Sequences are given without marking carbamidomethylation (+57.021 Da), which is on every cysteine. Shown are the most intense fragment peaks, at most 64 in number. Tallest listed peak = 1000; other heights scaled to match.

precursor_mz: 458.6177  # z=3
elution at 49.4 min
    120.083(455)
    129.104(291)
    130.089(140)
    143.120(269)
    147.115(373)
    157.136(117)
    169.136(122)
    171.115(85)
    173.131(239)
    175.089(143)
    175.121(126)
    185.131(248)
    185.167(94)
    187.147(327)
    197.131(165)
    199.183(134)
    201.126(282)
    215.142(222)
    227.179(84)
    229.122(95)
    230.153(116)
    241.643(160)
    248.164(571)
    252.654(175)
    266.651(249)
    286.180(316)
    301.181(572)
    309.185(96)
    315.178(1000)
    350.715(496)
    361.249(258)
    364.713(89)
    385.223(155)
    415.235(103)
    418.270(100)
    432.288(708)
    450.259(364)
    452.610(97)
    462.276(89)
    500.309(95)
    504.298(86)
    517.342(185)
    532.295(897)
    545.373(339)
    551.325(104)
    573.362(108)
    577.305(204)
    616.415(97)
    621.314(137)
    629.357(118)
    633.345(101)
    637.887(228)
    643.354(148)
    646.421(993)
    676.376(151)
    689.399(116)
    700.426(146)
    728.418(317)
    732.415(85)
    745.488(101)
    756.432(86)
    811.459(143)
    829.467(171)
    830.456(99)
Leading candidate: VERFPVTIALTK, probability 99%
Formula: C64H108N16O17; Share of listed intensity explained: 68%; Cleavages seen: 11 of 11; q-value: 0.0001; Measured neutral mass: 1372.831 Da
What each peak is: 147.115 y1 | 248.164 y2 | 361.249 y3 | 432.288 y4 | 545.373 y5 | 646.421 y6 | 745.488 y7 | 573.362 y10²⁺ | 637.887 y11²⁺ | 229.122 b2 | 385.223 b3 | 532.295 b4 | 266.651 b4²⁺ | 315.178 b5²⁺ | 728.418 b6 | 364.713 b6²⁺ | 829.467 b7 | 415.235 b7²⁺ | 129.104 y1-H2O | 130.089 y1-NH3 | 230.153 y2-H2O | 811.459 b7-H2O | 201.126 a2 | 504.298 a4 | 700.426 a6 | 452.610 p-H2O³⁺ | 157.136 int IA-CO | 169.136 int PV-CO | 185.131 int IA | 187.147 int TI-CO | 197.131 int PV | 215.142 int TI | 286.180 int TIA | 500.309 int RFPV | 120.083 imm F

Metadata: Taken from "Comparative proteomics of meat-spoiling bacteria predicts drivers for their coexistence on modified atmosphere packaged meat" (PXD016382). Conditions of this sample: material: bacterial cells; medium: meat simulation medium; time: exponential growth phase. Proteolytic enzyme: trypsin. Data were collected with HCD fragmentation on Q Exactive HF-X.